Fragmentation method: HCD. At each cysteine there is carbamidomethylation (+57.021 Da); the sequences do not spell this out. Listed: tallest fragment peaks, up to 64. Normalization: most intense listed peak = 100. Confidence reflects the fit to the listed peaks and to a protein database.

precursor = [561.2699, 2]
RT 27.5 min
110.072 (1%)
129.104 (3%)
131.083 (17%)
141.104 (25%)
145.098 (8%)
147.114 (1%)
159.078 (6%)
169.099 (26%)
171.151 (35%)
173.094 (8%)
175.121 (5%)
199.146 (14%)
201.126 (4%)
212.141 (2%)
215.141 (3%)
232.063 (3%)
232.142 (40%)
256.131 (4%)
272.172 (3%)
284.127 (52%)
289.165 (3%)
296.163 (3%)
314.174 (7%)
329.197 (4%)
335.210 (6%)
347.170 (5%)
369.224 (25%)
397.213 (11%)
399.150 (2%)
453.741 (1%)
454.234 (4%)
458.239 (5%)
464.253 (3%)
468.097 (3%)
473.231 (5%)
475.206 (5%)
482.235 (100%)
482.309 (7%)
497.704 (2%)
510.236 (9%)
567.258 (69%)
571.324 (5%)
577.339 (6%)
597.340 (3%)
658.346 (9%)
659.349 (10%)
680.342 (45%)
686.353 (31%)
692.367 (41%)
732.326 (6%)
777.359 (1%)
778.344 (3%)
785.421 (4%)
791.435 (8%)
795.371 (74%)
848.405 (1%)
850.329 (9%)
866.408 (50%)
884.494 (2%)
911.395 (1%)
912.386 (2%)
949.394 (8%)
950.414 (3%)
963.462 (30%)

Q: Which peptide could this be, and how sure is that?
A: SAPADLGYDGR - 0.99

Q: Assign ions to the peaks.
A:
mz,ion
175.121,y1
232.142,y2
347.170,y3
510.236,y4
567.258,y5
680.342,y6
795.371,y7
866.408,y8
963.462,y9
482.235,y9++
159.078,b2
256.131,b3
777.359,y7-H2O
778.344,y7-NH3
848.405,y8-H2O
473.231,y9-H2O++
131.083,a2
141.104,internal AP-CO
169.099,internal AP
284.127,internal PAD
397.213,internal PADL
454.234,internal PADLG

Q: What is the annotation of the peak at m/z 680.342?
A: It is y6 at m/z 680.342: the last 6 residues (LGYDGR), charge 1+.

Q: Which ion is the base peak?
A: m/z 482.235 represents y9++, namely the last 9 residues (PADLGYDGR), charge 2+.

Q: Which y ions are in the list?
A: y1, y2, y3, y4, y5, y6, y7, y8 and y9.

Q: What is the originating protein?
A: Protein phosphatase 1E (PPM1E, Q8WY54), residues 535 to 545.